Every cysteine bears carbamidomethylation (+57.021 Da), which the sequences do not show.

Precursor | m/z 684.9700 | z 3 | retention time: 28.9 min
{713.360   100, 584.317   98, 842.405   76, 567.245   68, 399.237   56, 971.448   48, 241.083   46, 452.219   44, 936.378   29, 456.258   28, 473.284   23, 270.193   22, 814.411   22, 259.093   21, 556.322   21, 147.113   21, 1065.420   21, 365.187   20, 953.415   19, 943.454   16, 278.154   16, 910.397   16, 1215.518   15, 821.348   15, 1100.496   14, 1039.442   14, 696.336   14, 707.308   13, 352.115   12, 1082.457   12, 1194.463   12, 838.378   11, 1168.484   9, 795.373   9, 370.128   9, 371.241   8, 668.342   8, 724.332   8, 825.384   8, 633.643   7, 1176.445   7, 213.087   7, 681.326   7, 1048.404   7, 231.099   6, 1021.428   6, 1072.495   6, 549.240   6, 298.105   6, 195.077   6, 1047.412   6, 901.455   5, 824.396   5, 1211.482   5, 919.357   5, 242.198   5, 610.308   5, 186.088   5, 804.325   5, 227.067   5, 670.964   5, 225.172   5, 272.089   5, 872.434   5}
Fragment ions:
* 147.113 = y1 +K
* 278.154 = y2 +M
* 365.187 = y3 +S
* 452.219 = y4 +S
* 567.245 = y5 +D
* 724.332 = y6 +R(+0.98)
* 838.378 = y7 +N
* 1211.482 = y10 +EED
* 270.193 = b2 +RL
* 399.237 = b3 +E
* 456.258 = b4 +G
* 584.317 = b5 +Q
* 713.360 = b6 +E
* 842.405 = b7 +E
* 971.448 = b8 +E
* 1100.496 = b9 +E
* 1215.518 = b10 +D
* 549.240 = y5-H2O
* 707.308 = y6-NH3
* 821.348 = y7-NH3
* 936.378 = y8-NH3
* 1065.420 = y9-NH3
* 1194.463 = y10-NH3
* 696.336 = b6-NH3
* 824.396 = b7-H2O
* 825.384 = b7-NH3
* 242.198 = a2
* 371.241 = a3
* 556.322 = a5
* 814.411 = a7
* 943.454 = a8
* 1072.495 = a9
* 186.088 = int GQ
* 231.099 = int EE-CO
* 241.083 = int EE-H2O
* 259.093 = int EE
Ranking:
  RLEGQEEEEDNR(+0.98)DSSMK, 99%
Mods: citrullination on R12 | Bonds covered: 15 of 16 | Protein match: Chromogranin-A (CHGA, P10645) | Position in protein: 357-373 | Taxon: Homo sapiens | Measured neutral mass: 2051.888 Da | Residues the ladder does not order: R1-L2

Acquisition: The sample was taken from Homo sapiens. Recorded for this sample: material: colon mucosa biopsy (sigmoid); clinical group: ulcerative colitis (non-inflamed tissue); method: nanoLC C18, Q Exactive Plus, positive DDA, label-free. Peptides were generated by digestion with trypsin. Ions fragmented via HCD.